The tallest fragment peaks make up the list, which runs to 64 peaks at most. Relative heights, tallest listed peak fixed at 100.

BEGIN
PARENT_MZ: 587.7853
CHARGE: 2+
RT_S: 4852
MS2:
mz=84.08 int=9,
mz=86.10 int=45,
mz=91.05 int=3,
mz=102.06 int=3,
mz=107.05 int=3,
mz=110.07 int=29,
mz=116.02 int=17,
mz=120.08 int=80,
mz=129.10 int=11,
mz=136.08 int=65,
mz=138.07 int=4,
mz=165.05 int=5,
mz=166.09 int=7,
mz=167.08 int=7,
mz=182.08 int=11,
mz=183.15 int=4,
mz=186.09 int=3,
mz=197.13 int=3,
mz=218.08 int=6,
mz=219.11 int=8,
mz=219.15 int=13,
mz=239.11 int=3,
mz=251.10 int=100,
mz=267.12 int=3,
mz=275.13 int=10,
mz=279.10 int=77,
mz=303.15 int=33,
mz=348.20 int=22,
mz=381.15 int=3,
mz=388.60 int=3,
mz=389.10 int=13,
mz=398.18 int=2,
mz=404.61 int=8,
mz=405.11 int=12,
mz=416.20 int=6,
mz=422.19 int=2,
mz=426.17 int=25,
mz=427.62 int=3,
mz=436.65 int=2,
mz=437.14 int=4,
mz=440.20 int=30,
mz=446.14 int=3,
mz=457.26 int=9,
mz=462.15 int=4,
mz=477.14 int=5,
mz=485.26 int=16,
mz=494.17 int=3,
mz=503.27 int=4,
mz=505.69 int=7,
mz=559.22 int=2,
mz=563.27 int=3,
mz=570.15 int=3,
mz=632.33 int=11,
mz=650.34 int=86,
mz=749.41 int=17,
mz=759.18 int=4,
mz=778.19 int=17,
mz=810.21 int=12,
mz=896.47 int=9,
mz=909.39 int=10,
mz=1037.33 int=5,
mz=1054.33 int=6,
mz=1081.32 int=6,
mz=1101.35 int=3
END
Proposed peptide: DYFVPLHHF
Probability: 99%
Alternative assignments: n/a
PTMs: none | Precursor error: -4.0 ppm | Share of listed intensity explained: 69% | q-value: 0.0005 | Protein's organism: Homo sapiens | Stretches of unproven order: D1-Y2, P5-L6
Labelled peaks: 251.10: a2, 650.34: y5, 120.08: immonium F, 279.10: b2, 136.08: immonium Y, 86.10: immonium L/I, 303.15: y2, 440.20: y3, 110.07: immonium H, 426.17: b3, 348.20: int PLH, 749.41: y6, 485.26: int PLHH, 275.13: int HH, 166.09: y1, 197.13: int VP, 422.19: y3-H2O

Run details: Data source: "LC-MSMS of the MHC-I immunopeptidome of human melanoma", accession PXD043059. The sample analysed here came from Homo sapiens. A protease was not used on the sample before the peptides were measured. The instrument in this experiment was orbitrap.